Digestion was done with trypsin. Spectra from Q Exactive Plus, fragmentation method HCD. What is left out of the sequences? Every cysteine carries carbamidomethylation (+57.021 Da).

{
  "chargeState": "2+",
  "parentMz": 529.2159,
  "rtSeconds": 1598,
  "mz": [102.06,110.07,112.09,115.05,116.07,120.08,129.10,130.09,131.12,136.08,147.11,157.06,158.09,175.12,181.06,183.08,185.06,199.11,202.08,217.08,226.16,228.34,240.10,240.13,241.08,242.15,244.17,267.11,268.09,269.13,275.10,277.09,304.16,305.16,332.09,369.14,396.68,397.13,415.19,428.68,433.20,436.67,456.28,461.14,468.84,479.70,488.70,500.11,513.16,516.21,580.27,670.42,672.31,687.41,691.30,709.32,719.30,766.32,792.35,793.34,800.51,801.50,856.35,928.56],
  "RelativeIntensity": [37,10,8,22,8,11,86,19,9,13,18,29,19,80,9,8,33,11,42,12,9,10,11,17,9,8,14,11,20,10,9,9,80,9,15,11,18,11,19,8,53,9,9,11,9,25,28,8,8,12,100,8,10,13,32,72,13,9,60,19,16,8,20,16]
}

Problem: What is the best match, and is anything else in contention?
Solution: SNM[+15.9949]EFEER (very strong)

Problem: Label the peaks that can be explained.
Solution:
m/z 175.12: y1
m/z 304.16: y2
m/z 433.20: y3
m/z 580.27: y4
m/z 709.32: y5
m/z 856.35: y6
m/z 428.68: y6++
m/z 202.08: b2
m/z 158.09: y1-NH3
m/z 415.19: y3-H2O
m/z 691.30: y5-H2O
m/z 792.35: y6-CH4SO
m/z 396.68: y6-CH4SO++
m/z 185.06: b2-NH3
m/z 332.09: b3-NH3
m/z 461.14: b4-NH3
m/z 277.09: int M[+15.9949]E
m/z 102.06: immonium E
m/z 112.09: immonium R-NH3
m/z 120.08: immonium F

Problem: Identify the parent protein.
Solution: High mobility group protein 20A (HMG20A, Q9NP66), residues 242 to 249.